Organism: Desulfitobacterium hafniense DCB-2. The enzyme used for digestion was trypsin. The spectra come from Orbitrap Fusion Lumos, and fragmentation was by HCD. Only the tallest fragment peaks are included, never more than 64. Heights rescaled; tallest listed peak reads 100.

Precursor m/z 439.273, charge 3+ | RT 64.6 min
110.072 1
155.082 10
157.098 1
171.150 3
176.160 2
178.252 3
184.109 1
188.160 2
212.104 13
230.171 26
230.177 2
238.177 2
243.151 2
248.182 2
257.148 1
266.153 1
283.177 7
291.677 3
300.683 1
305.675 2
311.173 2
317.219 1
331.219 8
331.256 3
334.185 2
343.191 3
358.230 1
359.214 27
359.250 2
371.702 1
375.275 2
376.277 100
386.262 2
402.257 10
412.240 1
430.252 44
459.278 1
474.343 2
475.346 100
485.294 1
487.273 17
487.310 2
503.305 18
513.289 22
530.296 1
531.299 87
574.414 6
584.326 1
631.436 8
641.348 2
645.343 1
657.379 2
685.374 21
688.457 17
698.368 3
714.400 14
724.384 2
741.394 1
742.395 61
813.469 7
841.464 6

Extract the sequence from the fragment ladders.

Precursor at m/z 439.273 and 3+, hence neutral mass 1314.797 Da.

We read the y series from the C-terminus, starting from water plus a proton (19.018):
y1 376.277: +357.259 = K(+229.16)
y2 475.346: +99.069 = V
y3 574.414: +99.068 = V
y4 631.436: +57.022 = G
y5 688.457: +57.021 = G
From the last y ion to the whole peptide (MH+): 627.35 = an unresolved gap

b-ion series, N-terminus onward, starting at 1.007 (a proton):
b1 359.214: +358.207 = E with the terminal +229.16
b2 430.252: +71.038 = A
b3 531.299: +101.047 = T
b5 685.374: +154.075 = maybe G + P; order not shown
b6 742.395: +57.021 = G
b7 841.464: +99.069 = V
From the last b ion to the whole peptide (MH+, less water): 456.33 = maybe K(+229.16) + V; order not shown

Joining the ladders at b 531.299 and y 688.457: 97.06 = P

The peptide [TMT6plex]-EATPGGVVK[TMT6plex] is the match, with a theoretical mass of 1314.791 Da.

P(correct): 99%
Peak assignments:
- internal PG, 155.082
- internal GV, 157.098
- internal PGG, 212.104
- tag ion, 230.171
- y2++, 238.177
- internal PGGV, 311.173
- a1, 331.219
- b1, 359.214
- y1-NH3, 359.250
- y1, 376.277
- a2, 402.257
- b2-H2O, 412.240
- b2, 430.252
- y2, 475.346
- a3, 503.305
- b3-H2O, 513.289
- b3, 531.299
- y3, 574.414
- y4, 631.436
- a5, 657.379
- b5, 685.374
- y5, 688.457
- a6, 714.400
- b6-H2O, 724.384
- b6, 742.395
- a7, 813.469
- b7, 841.464